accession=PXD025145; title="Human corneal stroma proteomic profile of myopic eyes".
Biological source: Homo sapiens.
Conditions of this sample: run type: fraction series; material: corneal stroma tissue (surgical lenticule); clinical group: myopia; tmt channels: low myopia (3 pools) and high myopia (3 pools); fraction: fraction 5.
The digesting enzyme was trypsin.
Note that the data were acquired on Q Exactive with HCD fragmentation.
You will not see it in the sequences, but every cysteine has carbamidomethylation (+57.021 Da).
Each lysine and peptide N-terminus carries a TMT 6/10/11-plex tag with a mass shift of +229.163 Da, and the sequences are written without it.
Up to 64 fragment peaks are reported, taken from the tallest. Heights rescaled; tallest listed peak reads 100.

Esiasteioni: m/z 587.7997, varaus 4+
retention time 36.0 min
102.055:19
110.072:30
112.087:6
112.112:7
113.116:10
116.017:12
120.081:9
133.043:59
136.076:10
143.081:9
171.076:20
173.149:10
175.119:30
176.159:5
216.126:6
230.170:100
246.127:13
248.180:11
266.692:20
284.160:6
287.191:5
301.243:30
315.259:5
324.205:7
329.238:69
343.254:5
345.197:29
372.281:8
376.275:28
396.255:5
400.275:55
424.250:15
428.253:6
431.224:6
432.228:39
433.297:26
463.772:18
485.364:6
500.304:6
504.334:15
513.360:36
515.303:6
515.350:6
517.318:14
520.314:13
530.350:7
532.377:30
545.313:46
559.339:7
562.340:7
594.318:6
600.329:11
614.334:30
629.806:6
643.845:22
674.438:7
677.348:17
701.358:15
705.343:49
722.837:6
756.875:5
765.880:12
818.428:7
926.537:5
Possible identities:
* N[Deamidated]SLCIEN[Deamidated]SCIAAHDKR (0.99)
Modified residues: deamidation on N1 and deamidation on N7
Chemical formula: C91[13C]8H164N26[15N]2O33S2
Theoretical neutral mass: 2347.1666 Da
Precursor mass error: +1.3 ppm
Explained intensity: 54%
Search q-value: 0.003
Protein: Transforming growth factor-beta-induced protein ig-h3 (TGFBI, Q15582)
Protein's organism: Homo sapiens
Observed mass: 2347.170 Da
Identified fragments:
102.055:19 = imm E
110.072:30 = imm H
112.087:6 = imm R-NH3
112.112:7 = ?
113.116:10 = ?
116.017:12 = ?
120.081:9 = ?
133.043:59 = imm C(cam)
136.076:10 = ?
143.081:9 = ?
171.076:20 = ?
173.149:10 = ?
175.119:30 = y1
176.159:5 = ?
216.126:6 = ?
230.170:100 = tag ion
246.127:13 = ?
248.180:11 = ?
266.692:20 = y2²⁺
284.160:6 = ?
287.191:5 = ?
301.243:30 = ?
315.259:5 = ?
324.205:7 = y3²⁺
329.238:69 = ?
343.254:5 = ?
345.197:29 = b1
372.281:8 = ?
376.275:28 = ?
396.255:5 = ?
400.275:55 = ?
424.250:15 = ?
428.253:6 = y5²⁺
431.224:6 = ?
432.228:39 = b2
433.297:26 = ?
463.772:18 = y6²⁺
485.364:6 = ?
500.304:6 = ?
504.334:15 = ?
513.360:36 = ?
515.303:6 = ?
515.350:6 = y2-NH3
517.318:14 = a3
520.314:13 = y7²⁺
530.350:7 = ?
532.377:30 = y2
545.313:46 = b3
559.339:7 = ?
562.340:7 = ?
594.318:6 = ?
600.329:11 = y8²⁺
614.334:30 = ?
629.806:6 = ?
643.845:22 = y9²⁺
674.438:7 = ?
677.348:17 = a4
701.358:15 = y10²⁺
705.343:49 = b4
722.837:6 = ?
756.875:5 = y11-H2O²⁺
765.880:12 = y11²⁺
818.428:7 = b5
926.537:5 = y6